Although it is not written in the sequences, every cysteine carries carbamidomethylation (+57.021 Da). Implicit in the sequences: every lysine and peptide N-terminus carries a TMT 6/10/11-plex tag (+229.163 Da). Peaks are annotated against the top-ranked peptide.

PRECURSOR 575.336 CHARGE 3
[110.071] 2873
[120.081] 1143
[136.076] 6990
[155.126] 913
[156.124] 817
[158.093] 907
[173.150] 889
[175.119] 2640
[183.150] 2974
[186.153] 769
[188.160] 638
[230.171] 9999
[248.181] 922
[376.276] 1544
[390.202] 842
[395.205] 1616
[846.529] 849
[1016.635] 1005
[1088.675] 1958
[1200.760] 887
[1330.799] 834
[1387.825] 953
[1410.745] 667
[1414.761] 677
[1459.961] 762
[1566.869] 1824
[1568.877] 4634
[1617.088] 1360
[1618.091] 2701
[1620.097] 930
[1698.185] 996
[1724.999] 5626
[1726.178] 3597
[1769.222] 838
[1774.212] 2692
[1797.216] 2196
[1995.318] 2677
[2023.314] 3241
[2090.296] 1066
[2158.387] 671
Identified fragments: imm Y 136.076; y1-NH3 158.093; y1 175.119; whole tag 230.171; b1 390.202; y3 395.205; b3 846.529; b5 1016.635; b7 1200.760
Rank 1: CVKIGALEGYR
Reliability: high, 99%
Modified residues: only the fixed ones; Formula: C71[13C]8H132N18[15N]2O20S; Monoisotopic mass: 1722.9857 Da; Organism: Homo sapiens

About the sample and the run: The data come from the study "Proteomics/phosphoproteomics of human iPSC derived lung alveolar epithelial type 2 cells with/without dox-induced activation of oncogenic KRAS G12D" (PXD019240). The specimen is from Homo sapiens. Experimental condition: strain: iPSC line with NKX2-1 GFP and SFTPC tdTomato reporters; material: iPSC-derived alveolar epithelial type 2 cells; genotype: doxycycline-inducible KRAS G12D in AAVS1; extract: whole proteome; tmt mix: doxycycline vs vehicle. Proteins were digested with trypsin. Tandem mass spectra were obtained on Q Exactive HF-X. Peaks come from MaxQuant's processed lists, in which most multiply charged fragments are given as 1+.